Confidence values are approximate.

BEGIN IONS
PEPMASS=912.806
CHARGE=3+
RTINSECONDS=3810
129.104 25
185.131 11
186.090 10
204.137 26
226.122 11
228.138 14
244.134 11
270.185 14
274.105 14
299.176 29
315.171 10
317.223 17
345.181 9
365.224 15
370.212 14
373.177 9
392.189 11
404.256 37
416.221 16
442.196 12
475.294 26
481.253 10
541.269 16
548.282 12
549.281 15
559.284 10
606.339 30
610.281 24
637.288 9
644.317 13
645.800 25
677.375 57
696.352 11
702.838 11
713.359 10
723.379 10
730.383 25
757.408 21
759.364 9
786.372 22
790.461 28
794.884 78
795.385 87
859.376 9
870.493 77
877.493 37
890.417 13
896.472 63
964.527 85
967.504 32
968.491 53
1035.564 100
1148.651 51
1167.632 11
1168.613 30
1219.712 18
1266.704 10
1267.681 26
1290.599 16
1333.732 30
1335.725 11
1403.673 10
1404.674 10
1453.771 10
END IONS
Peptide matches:
* DKATSNIC(cam)SNQALNALASSIAMASLGK (confidence 0.99)
Molecular formula: C112H194N34O41S2
Theoretical neutral mass: 2735.3582 Da
Protein's organism: Brochothrix thermosphacta
Observed mass: 2735.396 Da
Residues whose order the peaks leave open: D1-K2, S5-I7, S9-Q11, G26-K27
Ions assigned: 129.104 -> y1-H2O, 185.131 -> int AL, 186.090 -> int NA, 204.137 -> y2, 226.122 -> b2-H2O, 228.138 -> int NI, 244.134 -> b2, 299.176 -> int ALN, 315.171 -> b3, 317.223 -> y3, 370.212 -> int ALNA, 404.256 -> y4, 416.221 -> b4, 475.294 -> y5, 606.339 -> y6, 610.281 -> b11^2, 637.288 -> b12-NH3^2, 645.800 -> b12^2, 677.375 -> y7, 713.359 -> b7-NH3, 730.383 -> b7, 759.364 -> b14^2, 786.372 -> b15-NH3^2, 790.461 -> y8, 794.884 -> b15^2, 795.385 -> b15^2 isotope, 877.493 -> y9, 890.417 -> b8, 964.527 -> y10, 1035.564 -> y11, 1148.651 -> y12, 1290.599 -> b12, 1333.732 -> y14, 1403.673 -> b13, 1404.674 -> b13 isotope
Likely interfering peptide: GTDVSVVSIPSFNLFDK, 2+, precursor 912.99. Ions: 274.105 -> b3, 373.177 -> b4, 559.284 -> b6, 967.504 -> y8

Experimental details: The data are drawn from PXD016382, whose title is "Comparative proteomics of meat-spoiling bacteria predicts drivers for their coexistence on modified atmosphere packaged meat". Experimental condition: material: bacterial cells; medium: meat simulation medium; time: exponential growth phase. The protease used was trypsin. MS instrument: Q Exactive HF-X | fragmentation: HCD.